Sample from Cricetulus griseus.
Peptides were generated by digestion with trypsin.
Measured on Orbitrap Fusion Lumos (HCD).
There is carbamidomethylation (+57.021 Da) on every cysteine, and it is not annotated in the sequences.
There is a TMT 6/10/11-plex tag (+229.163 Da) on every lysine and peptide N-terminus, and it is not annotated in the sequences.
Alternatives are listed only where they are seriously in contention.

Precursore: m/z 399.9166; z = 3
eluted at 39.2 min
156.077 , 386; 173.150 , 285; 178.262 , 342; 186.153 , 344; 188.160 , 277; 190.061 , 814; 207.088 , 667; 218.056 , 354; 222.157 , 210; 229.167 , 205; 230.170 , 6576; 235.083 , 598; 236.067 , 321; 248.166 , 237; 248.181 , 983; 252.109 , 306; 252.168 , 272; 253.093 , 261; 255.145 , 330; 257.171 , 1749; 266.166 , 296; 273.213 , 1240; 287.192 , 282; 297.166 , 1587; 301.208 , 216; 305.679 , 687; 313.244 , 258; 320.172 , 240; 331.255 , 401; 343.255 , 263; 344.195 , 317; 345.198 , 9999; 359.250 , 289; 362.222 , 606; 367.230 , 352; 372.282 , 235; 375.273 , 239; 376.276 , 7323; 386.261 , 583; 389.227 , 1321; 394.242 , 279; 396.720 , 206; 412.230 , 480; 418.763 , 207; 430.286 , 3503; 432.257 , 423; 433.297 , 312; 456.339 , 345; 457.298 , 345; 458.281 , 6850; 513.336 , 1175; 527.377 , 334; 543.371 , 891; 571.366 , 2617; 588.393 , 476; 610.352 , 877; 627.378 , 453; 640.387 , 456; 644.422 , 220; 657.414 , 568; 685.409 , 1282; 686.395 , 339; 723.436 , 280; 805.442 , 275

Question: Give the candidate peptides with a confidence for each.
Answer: DLLGHGK, 0.90

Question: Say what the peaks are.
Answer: 230.170 is intact tag; 252.109 is internal-GHG; 305.679 is y4-NH3++; 345.198 is b1; 359.250 is y1-NH3; 362.222 is y5-NH3++; 376.276 is y1; 394.242 is precursor-NH3+++; 418.763 is y6-NH3++; 430.286 is a2; 433.297 is y2; 458.281 is b2; 543.371 is a3; 571.366 is b3; 610.352 is y4-NH3; 627.378 is y4; 723.436 is y5-NH3

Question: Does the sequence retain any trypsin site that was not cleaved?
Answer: Missed sites: 0.

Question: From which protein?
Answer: Glucose 1,6-bisphosphate synthase (I79_023696, G3IIM3), residues 305 to 311; number of other genes with the same peptide: 1.

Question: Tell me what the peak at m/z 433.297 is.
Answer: m/z 433.297 is identified as y2, representing the last 2 residues (GK), charge 1+.